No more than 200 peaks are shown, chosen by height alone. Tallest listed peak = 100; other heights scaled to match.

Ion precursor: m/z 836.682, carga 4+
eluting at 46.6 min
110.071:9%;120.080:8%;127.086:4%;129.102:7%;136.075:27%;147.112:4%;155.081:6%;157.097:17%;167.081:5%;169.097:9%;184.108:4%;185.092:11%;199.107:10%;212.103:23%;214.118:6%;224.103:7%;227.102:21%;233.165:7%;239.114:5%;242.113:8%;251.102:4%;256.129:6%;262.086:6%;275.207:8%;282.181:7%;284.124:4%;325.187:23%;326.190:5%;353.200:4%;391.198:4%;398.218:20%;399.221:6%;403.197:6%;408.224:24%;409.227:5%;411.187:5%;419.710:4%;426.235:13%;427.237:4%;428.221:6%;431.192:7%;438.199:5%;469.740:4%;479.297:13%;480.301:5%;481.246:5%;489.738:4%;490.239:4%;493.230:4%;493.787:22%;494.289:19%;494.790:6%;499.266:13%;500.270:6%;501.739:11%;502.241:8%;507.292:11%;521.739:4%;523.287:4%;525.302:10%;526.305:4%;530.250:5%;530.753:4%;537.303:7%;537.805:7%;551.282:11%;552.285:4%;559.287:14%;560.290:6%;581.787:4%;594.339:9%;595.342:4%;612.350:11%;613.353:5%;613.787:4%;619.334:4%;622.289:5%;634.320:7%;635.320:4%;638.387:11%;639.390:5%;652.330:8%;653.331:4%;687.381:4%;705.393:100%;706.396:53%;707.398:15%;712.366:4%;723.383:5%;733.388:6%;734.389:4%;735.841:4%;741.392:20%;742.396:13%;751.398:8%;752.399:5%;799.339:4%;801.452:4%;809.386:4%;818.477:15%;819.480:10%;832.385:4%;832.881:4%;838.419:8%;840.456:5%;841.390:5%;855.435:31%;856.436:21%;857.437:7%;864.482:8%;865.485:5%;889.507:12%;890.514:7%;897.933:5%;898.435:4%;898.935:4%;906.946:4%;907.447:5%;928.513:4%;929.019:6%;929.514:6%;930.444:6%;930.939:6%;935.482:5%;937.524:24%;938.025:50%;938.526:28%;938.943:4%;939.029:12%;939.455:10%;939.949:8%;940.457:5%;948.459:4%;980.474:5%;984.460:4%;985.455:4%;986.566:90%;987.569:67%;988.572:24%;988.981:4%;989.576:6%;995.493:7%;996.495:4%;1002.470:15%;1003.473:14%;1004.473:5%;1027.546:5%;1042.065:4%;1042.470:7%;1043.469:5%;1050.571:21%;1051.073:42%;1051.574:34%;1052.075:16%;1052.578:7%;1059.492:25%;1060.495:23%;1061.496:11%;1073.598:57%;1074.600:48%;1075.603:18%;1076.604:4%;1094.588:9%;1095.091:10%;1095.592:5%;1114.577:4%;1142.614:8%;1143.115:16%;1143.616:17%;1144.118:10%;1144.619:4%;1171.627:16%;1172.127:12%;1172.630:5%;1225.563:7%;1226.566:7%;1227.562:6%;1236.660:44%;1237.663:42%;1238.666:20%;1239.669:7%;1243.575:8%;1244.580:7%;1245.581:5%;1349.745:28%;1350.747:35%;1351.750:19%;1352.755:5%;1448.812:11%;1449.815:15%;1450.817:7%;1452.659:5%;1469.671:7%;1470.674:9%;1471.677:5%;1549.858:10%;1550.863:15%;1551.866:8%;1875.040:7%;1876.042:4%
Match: FLHTLENM[Oxidation]GPSPEPNLTVLYSPALPEGFKK with an M+1 precursor
Assignment confidence: leaning
Alternative assignments: FLHTLENM[Oxidation]GPSPEPN[Deamidated]LTVLYSPALPEGFKK, doubtful
A deamidated peptide is hard to tell from a heavier isotope of the unmodified one.
Observed mass: 3342.699 Da (M+1 peak)
Assigned peaks, taking the likeliest candidate: 110.071 [Imm-H], 120.080 [Imm-F], 127.086 [GP-CO internal], 129.102 [y1-H2O], 136.075 [Imm-Y], 147.112 [y1], 155.081 [GP internal], 157.097 [PS-CO internal], 167.081 [PS-H2O internal], 169.097 [PA internal], 184.108 [PN-CO internal], 185.092 [PS internal], 199.107 [PE-CO internal], 212.103 [PN internal], 224.103 [GPS-H2O internal], 227.102 [PE internal], 233.165 [a2], 239.114 [HT internal], 242.113 [GPS internal], 251.102 [YS internal], 256.129 [SPA internal], 262.086 [NM[Oxidation] internal], 275.207 [y2], 282.181 [PAL internal], 284.124 [PEG internal], 325.187 [PNL internal], 326.190 [PNL internal iso1], 353.200 [y6 2+], 398.218 [b3], 399.221 [b3 iso1], 411.187 [PSPE internal], 419.710 [b7-NH3 2+], 426.235 [PNLT internal], 427.237 [PNLT internal iso1], 428.221 [b7 2+], 431.192 [PEGF internal], 438.199 [PEPN internal], 479.297 [y4], 480.301 [y4 iso1], 493.230 [b8-NH3 2+], 493.787 [y9 2+], 494.289 [y9 2+ iso1], 494.790 [y9 2+ iso2], 499.266 [b4], 500.270 [b4 iso1], 501.739 [b8 2+], 502.241 [b8 2+ iso1], 521.739 [b9-NH3 2+], 525.302 [PNLTV internal], 526.305 [PNLTV internal iso1], 530.250 [b9 2+], 530.753 [b9 2+ iso1], 537.303 [y10 2+], 537.805 [y10 2+ iso1], 551.282 [PEPNL internal], 552.285 [PEPNL internal iso1], 559.287 [PEGFK internal], 560.290 [PEGFK internal iso1], 594.339 [b5-H2O], 595.342 [b5-H2O iso1], 612.350 [b5], 613.353 [b5 iso1], 622.289 [b11 2+], 638.387 [PNLTVL internal], 639.390 [PNLTVL internal iso1], 652.330 [PEPNLT internal], 653.331 [PEPNLT internal iso1], 687.381 [y6-H2O], 705.393 [y6], 706.396 [y6 iso1], 707.398 [y6 iso2], 723.383 [b6-H2O], 741.392 [b6], 742.396 [b6 iso1], 801.452 [y7-NH3], 818.477 [y7], 819.480 [y7 iso1], 855.435 [b7], 856.436 [b7 iso1], 857.437 [b7 iso2], 889.507 [y8], 890.514 [y8 iso1], 928.513 [y17-H2O 2+], 929.019 [y17-NH3 2+], 929.514 [y17-NH3 2+ iso1], 937.524 [y17 2+], 938.025 [y17 2+ iso1], 938.526 [y17 2+ iso2], 938.943 [b17-H2O 2+], 939.029 [y17 2+ iso3], 984.460 [b8-H2O], 986.566 [y9], 987.569 [y9 iso1], 988.572 [y9 iso2], 988.981 [b18-NH3 2+], 989.576 [y9 iso3], 995.493 [b9-CH4SO], 996.495 [b9-CH4SO iso1], 1002.470 [b8], 1003.473 [b8 iso1], 1004.473 [b8 iso2], 1042.065 [y19-NH3 2+], 1042.470 [b9-NH3], 1043.469 [b9-NH3 iso1], 1050.571 [y19 2+], 1051.073 [y19 2+ iso1], 1051.574 [y19 2+ iso2], 1052.075 [y19 2+ iso3], 1059.492 [b9], 1060.495 [b9 iso1], 1061.496 [b9 iso2], 1073.598 [y10], 1074.600 [y10 iso1], 1075.603 [y10 iso2], 1076.604 [y10 iso3], 1142.614 [y21 2+], 1143.115 [y21 2+ iso1], 1143.616 [y21 2+ iso2], 1144.118 [y21 2+ iso3], 1225.563 [b11-H2O], 1226.566 [b11-H2O iso1], 1227.562 [b11-H2O iso2], 1236.660 [y11], 1237.663 [y11 iso1], 1238.666 [y11 iso2], 1239.669 [y11 iso3], 1243.575 [b11], 1244.580 [b11 iso1], 1245.581 [b11 iso2], 1349.745 [y12], 1350.747 [y12 iso1], 1351.750 [y12 iso2], 1352.755 [y12 iso3], 1448.812 [y13], 1449.815 [y13 iso1], 1450.817 [y13 iso2], 1469.671 [b13], 1470.674 [b13 iso1], 1471.677 [b13 iso2], 1549.858 [y14], 1550.863 [y14 iso1], 1551.866 [y14 iso2]

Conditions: Sample species: Prevotella intermedia ATCC 25611 = DSM 20706. Conditions of this sample: strain: ATCC 25611. Enzyme: trypsin. Instrument = Orbitrap Fusion Lumos.